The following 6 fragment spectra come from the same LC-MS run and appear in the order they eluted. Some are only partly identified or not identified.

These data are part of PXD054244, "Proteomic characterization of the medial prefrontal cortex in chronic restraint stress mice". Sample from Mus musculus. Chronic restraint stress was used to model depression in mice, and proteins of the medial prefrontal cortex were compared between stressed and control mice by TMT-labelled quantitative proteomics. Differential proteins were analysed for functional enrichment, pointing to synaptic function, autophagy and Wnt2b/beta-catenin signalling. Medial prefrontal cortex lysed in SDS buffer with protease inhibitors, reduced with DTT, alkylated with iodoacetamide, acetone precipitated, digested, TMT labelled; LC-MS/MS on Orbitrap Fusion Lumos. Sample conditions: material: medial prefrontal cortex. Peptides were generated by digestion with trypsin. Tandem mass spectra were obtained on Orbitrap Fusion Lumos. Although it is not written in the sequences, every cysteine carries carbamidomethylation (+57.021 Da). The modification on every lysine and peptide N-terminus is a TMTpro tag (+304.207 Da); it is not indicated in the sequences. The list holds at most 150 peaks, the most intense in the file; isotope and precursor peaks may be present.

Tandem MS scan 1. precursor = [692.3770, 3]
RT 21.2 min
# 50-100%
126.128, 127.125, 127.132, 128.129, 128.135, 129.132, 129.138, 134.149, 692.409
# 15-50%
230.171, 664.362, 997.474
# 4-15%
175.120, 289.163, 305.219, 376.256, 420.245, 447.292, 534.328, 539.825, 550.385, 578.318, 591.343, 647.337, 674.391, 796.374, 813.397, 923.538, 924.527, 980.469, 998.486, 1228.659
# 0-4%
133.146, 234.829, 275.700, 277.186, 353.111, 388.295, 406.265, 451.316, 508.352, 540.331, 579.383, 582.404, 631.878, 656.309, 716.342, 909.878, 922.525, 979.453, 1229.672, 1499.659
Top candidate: KEPDPSPPSQDNR
ID confidence: more likely than not, 70%
Could also be: something else - less likely, 30%
Ions assigned: y1 at 175.120; y2 at 289.163; y6 at 716.342; y7 at 813.397; y9 at 997.474; b4²⁺ at 539.825; b6²⁺ at 631.878; y7-NH3 at 796.374; y9-H2O at 979.453; y9-NH3 at 980.469; tag ion at 305.219; tag reporter at 126.128; tag reporter at 127.125; tag reporter at 127.132; tag reporter at 128.129; tag reporter at 128.135; tag reporter at 129.132; tag reporter at 129.138; tag reporter at 133.146; tag reporter at 134.149; b4²⁺ M+1 at 540.331; y9 M+1 at 998.486

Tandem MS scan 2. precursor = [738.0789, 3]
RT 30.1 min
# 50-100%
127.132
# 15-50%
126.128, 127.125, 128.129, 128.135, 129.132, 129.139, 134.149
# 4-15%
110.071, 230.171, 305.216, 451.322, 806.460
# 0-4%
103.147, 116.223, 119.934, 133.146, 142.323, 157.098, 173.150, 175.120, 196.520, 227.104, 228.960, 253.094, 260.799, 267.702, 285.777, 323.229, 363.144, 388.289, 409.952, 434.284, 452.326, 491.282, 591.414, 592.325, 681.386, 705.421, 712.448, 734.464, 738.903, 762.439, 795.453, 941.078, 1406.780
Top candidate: unidentified

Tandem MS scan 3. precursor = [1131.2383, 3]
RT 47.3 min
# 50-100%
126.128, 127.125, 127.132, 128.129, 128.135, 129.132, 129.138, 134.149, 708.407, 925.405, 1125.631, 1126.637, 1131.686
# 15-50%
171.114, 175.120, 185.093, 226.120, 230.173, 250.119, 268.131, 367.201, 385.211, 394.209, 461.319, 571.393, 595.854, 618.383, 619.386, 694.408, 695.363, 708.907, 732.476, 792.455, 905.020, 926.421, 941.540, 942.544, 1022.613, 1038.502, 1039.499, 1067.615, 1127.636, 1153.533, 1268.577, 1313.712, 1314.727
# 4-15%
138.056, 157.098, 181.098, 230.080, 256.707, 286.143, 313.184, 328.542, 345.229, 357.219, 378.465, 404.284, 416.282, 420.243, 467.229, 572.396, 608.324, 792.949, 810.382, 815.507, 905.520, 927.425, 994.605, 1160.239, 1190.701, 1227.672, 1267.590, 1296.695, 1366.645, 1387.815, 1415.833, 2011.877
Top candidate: none found

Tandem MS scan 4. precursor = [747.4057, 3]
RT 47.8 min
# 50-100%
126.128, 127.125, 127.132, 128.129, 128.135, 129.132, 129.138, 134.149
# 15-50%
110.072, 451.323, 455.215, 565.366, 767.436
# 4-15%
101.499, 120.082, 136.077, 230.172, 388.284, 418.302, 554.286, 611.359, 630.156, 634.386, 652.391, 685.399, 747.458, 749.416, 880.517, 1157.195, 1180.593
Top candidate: FISDIANDALQHCK
ID confidence: highly likely, 85%
Could also be: something else - less likely, 15%
Ions assigned: y1 at 451.323; y2 at 611.359; b2 at 565.366; b3 at 652.391; b4 at 767.436; b5 at 880.517; b3-H2O at 634.386; b4-H2O at 749.416; imm. H at 110.072; imm. F at 120.082; tag reporter at 126.128; tag reporter at 127.125; tag reporter at 127.132; tag reporter at 128.129; tag reporter at 128.135; tag reporter at 129.132; tag reporter at 129.138; tag reporter at 134.149

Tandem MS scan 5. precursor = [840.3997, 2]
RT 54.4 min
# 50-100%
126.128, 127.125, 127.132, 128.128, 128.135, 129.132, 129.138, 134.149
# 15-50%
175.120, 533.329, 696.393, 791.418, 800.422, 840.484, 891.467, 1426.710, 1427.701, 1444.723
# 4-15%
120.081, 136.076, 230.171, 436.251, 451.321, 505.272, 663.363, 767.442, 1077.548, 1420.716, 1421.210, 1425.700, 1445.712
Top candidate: unidentified

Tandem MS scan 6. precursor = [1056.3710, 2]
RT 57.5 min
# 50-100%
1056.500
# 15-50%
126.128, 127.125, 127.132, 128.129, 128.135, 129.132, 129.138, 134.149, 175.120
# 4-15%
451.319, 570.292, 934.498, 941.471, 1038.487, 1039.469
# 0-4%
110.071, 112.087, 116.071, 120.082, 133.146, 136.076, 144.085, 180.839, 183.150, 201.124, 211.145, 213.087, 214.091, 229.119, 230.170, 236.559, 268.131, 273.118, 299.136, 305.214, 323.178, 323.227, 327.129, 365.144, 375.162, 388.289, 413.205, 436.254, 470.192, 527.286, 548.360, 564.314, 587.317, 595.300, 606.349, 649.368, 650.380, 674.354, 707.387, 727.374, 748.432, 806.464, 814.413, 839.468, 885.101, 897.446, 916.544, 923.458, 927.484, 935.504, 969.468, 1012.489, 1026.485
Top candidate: no reliable match